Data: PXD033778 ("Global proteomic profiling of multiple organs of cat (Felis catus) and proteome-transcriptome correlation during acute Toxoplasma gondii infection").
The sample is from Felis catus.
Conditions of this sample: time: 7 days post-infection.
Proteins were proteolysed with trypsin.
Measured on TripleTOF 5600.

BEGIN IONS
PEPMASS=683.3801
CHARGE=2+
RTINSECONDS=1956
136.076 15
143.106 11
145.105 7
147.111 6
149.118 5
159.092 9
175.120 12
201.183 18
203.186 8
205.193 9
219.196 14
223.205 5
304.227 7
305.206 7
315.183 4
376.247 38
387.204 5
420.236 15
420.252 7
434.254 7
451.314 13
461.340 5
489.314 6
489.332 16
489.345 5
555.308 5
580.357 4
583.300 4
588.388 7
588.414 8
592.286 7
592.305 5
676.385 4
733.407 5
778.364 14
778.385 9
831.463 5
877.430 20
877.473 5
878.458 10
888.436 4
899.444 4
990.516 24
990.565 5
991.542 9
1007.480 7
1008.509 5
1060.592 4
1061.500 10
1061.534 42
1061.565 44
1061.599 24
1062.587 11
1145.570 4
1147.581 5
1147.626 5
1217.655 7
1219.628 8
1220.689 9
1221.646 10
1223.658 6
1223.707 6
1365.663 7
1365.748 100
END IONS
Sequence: (+304.21)-AIVWGMQTR - 0.99
Mods: an iTRAQ 8-plex tag on the N-terminus
Formula: C54[13C]7H100N17[15N]O15S
Calculated mass: 1364.7541 Da
Mass error: -6.2 ppm
Explained intensity: 34%
Bonds covered: 5 of 8
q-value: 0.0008
Protein: ATP-citrate synthase (ACLY, A0ABI8A244)
Order not shown by the fragments: G5-T8
Fragment assignments:
y1 175.120
y5 592.286
y6 778.364
y7 877.430
y8 990.516
b1 376.247
b2 489.332
a2 461.340
precursor 1365.748
imm(W) 159.092